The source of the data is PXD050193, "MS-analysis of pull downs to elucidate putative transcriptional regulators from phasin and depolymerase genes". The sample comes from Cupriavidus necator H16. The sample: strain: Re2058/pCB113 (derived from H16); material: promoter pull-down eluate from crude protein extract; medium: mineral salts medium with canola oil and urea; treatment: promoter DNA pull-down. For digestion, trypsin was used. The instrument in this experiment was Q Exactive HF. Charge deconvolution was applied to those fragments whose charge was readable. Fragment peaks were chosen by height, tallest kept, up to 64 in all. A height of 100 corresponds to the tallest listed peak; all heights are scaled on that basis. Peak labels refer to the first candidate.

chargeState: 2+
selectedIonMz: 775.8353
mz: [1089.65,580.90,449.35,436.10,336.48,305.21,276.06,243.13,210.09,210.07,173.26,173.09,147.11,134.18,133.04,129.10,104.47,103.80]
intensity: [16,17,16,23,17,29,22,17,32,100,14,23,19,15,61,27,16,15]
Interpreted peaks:
* 147.11 = y1
* 276.06 = b2
* 436.10 = b3
* 129.10 = y1-H2O
* 133.04 = a1
First choice: C[Carbamidomethyl]DC[Carbamidomethyl]GPQLELAMEK 0.90
Mods: carbamidomethylation on C1 and carbamidomethylation on C3
Elemental formula: C62H103N17O23S3
Calculated monoisotopic mass: 1549.6575 Da
Error: -0.9 ppm
Matched intensity: 32%
Taxon: Cupriavidus necator
Neutral mass: 1549.656 Da
Residues whose order the peaks leave open: C1-D2, G4-E12